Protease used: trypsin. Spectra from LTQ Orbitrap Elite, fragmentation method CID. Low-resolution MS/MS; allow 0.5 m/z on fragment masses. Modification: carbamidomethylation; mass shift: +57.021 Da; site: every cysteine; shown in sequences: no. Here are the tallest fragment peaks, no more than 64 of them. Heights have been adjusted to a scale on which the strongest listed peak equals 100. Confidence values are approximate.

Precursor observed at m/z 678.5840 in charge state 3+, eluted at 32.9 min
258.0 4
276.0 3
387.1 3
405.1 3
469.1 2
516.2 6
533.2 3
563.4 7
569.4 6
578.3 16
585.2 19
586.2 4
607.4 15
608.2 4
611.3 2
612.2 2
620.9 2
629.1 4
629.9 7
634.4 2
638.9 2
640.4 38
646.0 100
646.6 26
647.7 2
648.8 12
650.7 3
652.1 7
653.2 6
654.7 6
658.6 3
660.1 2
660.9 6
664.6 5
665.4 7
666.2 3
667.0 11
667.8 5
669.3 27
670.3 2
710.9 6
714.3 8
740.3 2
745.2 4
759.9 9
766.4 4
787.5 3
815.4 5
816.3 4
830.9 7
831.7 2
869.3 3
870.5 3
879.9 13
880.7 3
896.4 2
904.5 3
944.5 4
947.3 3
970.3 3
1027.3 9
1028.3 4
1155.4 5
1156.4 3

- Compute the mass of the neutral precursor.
  2032.730 Da, i.e. (m/z − 1.00728) × 3.

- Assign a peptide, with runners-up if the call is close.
  1. DREDS(ph)PERCSDSDEEK (very likely)
2. DREDSPERCS(ph)DSDEEK (long shot)

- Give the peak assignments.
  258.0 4 ?
276.0 3 y2
387.1 3 ?
405.1 3 ?
469.1 2 ?
516.2 6 b4
533.2 3 b8²⁺
563.4 7 y9²⁺
569.4 6 ?
578.3 16 ?
585.2 19 b5-H3PO4
586.2 4 b5-H3PO4 M+1
607.4 15 y5
608.2 4 y5 M+1
611.3 2 ?
612.2 2 ?
620.9 2 ?
629.1 4 ?
629.9 7 ?
634.4 2 ?
638.9 2 ?
640.4 38 y15³⁺
646.0 100 precursor-H3PO4³⁺
646.6 26 ?
647.7 2 ?
648.8 12 ?
650.7 3 ?
652.1 7 ?
653.2 6 ?
654.7 6 ?
658.6 3 ?
660.1 2 ?
660.9 6 ?
664.6 5 ?
665.4 7 ?
666.2 3 ?
667.0 11 ?
667.8 5 ?
669.3 27 ?
670.3 2 ?
710.9 6 y12-H3PO4²⁺
714.3 8 b11²⁺
740.3 2 ?
745.2 4 ?
759.9 9 y12²⁺
766.4 4 b13-H3PO4²⁺
787.5 3 ?
815.4 5 b13²⁺
816.3 4 ?
830.9 7 b14-H3PO4²⁺
831.7 2 ?
869.3 3 ?
870.5 3 ?
879.9 13 b14²⁺
880.7 3 ?
896.4 2 ?
904.5 3 ?
944.5 4 b15²⁺
947.3 3 ?
970.3 3 ?
1027.3 9 ?
1028.3 4 ?
1155.4 5 ?
1156.4 3 ?

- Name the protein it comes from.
  Clathrin interactor 1 (Clint1, Q99KN9), residues 231 to 246.